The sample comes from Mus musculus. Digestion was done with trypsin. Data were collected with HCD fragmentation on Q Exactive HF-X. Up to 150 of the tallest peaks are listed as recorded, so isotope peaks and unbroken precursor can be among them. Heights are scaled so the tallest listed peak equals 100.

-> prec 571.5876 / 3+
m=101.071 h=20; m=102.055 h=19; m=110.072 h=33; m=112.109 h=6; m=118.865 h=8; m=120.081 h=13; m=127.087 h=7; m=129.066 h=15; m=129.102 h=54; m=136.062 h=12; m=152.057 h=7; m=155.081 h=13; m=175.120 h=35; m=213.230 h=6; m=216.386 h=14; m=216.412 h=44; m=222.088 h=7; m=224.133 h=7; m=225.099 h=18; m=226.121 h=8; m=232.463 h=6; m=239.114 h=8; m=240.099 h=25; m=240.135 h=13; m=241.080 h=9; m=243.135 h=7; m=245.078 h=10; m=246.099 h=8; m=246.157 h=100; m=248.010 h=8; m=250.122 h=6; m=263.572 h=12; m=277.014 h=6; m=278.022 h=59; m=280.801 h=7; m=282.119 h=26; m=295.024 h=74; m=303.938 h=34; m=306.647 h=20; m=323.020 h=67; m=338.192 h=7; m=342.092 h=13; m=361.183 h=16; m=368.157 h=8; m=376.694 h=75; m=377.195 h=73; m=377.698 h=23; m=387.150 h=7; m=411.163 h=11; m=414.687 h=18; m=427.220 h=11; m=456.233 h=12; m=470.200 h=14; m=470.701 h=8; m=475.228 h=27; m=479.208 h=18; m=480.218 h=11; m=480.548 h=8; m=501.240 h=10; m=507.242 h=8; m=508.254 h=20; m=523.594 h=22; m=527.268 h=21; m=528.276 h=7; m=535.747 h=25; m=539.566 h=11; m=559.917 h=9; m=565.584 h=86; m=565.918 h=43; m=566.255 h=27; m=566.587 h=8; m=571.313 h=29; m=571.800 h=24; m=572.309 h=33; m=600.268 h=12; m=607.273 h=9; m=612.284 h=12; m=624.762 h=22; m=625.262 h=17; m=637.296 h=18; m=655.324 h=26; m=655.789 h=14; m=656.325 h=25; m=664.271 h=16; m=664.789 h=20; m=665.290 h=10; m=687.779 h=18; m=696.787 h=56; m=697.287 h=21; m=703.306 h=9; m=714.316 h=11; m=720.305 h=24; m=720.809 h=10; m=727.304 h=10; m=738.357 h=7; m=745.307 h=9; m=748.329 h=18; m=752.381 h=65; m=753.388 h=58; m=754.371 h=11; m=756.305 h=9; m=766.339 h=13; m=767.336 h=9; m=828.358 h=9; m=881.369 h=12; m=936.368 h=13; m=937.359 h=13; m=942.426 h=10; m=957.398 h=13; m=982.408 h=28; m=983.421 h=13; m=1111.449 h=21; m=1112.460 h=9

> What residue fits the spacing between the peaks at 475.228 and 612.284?
Here the gap is 137.056, a match for histidine (H) with its residue mass of 137.059.

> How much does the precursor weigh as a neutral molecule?
1711.741 Da [(m/z − 1.00728) × 3].

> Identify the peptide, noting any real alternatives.
QQQEELETDHGAGDR
Reliability: 0.99

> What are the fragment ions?
175.120 = y1; 475.228 = y5; 612.284 = y6; 306.647 = y6^2+; 727.304 = y7; 828.358 = y8; 414.687 = y8^2+; 957.398 = y9; 479.208 = y9^2+; 535.747 = y10^2+; 600.268 = y11^2+; 664.789 = y12^2+; 470.200 = y9-H2O^2+; 655.789 = y12-H2O^2+; 720.305 = y13-NH3^2+; 239.114 = b2-H2O; 240.099 = b2-NH3; 368.157 = b3-NH3; 703.306 = b13-H2O^2+; 101.071 = a1; 565.584 = prec-H2O^3+; 387.150 = int(QEE); 411.163 = int(TDHG); 102.055 = imm E; 110.072 = imm H; 470.701 = y9-H2O^2+ isotope; 565.918 = prec-H2O^3+ isotope; 566.255 = prec-H2O^3+ 2nd isotope; 566.587 = prec-H2O^3+ 3rd isotope; 665.290 = y12^2+ isotope; 720.809 = y13-NH3^2+ isotope
Apparently also in the isolation window: EKDQDELTPGAAGHSR, charge 3, m/z 570.94; its peaks: 456.233 = y4; 527.268 = y5; 655.324 = y7; 752.381 = y8